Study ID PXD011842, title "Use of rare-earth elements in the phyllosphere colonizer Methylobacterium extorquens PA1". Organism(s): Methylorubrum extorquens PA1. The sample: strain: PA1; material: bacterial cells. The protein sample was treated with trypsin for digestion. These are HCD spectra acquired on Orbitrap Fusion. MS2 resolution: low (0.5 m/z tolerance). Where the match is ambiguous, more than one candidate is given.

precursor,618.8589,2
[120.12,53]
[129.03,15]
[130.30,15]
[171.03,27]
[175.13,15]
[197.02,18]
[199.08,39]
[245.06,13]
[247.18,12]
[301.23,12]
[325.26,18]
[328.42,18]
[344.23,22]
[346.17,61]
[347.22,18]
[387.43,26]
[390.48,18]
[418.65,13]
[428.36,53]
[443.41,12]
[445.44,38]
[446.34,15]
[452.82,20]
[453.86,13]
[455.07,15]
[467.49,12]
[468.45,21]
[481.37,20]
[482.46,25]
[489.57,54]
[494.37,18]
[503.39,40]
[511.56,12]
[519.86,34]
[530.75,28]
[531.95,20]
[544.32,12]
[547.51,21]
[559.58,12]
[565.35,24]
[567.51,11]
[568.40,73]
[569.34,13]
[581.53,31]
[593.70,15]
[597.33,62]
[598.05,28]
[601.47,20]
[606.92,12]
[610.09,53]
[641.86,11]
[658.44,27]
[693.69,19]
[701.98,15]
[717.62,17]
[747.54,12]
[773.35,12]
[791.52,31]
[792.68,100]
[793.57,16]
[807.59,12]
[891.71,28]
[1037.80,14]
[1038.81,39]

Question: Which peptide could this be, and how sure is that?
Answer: TPFVVKHPVGVG 0.99

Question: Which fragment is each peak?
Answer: 120.12 imm. F; 175.13 y2; 199.08 b2; 346.17 b3; 428.36 y5; 445.44 b4; 446.34 b4+i; 503.39 b9²⁺; 519.86 y10²⁺; 544.32 b5; 565.35 y6; 568.40 y11²⁺; 581.53 b11²⁺; 610.09 p-H2O²⁺; 693.69 y7; 791.52 b7-H2O; 792.68 y8; 793.57 y8+i; 891.71 y9; 1038.81 y10

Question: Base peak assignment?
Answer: The identity of the m/z 792.68 peak is y8: the last 8 residues (VKHPVGVG), charge 1+.

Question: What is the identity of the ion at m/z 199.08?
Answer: mz=199.08; ion=b2; description=the first 2 residues (TP), charge 1+

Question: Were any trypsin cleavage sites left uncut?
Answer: Missed cleavages: 1; C-terminal to K6.